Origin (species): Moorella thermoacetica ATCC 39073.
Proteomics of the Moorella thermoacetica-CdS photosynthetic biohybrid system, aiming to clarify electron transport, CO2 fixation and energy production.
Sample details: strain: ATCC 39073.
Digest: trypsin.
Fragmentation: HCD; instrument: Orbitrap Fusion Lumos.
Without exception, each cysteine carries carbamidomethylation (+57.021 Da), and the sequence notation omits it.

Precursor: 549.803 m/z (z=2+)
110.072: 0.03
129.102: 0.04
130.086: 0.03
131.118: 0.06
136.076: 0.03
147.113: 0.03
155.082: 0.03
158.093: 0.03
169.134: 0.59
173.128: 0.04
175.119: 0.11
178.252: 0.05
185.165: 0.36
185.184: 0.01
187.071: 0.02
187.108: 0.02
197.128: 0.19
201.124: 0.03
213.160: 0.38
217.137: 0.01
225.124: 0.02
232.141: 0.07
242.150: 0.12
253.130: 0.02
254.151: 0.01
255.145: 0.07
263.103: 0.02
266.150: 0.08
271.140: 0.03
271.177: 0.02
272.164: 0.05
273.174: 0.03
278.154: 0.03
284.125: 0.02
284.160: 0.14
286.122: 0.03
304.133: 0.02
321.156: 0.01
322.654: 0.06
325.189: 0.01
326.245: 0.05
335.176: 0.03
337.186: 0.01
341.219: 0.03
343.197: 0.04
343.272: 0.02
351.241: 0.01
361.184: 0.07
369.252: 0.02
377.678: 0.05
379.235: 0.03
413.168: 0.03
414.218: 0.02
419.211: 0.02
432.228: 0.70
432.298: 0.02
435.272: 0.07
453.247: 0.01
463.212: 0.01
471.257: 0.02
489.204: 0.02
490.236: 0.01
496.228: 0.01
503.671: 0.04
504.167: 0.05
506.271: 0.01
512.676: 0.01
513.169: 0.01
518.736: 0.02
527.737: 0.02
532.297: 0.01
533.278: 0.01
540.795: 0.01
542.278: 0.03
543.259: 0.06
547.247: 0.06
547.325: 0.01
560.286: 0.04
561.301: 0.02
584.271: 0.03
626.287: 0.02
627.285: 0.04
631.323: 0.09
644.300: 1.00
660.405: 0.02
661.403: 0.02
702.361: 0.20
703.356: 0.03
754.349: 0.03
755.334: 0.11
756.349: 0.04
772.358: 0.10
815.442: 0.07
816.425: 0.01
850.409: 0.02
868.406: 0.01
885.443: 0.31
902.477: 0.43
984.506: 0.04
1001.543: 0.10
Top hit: PVSIAAQPGMK
Confidence in the match: near certain, 99%
Other contenders: none
Mods: none
Intensity explained: 46%
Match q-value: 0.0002
Measured neutral mass: 1097.591 Da
Residues the ladder does not order: none
Fragment annotation:
129.102  y1-H2O
130.086  y1-NH3
147.113  y1
155.082  internal PG
169.134  a2
173.128  internal SI-CO
187.108  internal VS
197.128  b2
201.124  internal SI
266.150  b3-H2O
271.140  internal AAQ
278.154  y2
284.160  b3
286.122  internal PGM
335.176  y3
343.197  internal SIAA
379.235  b4-H2O
414.218  y4-H2O
432.228  y4
540.795  p-H2O++
543.259  y5-NH3
560.286  y5
631.323  y6
702.361  y7
815.442  y8
885.443  y9-NH3
902.477  y9
1001.543  y10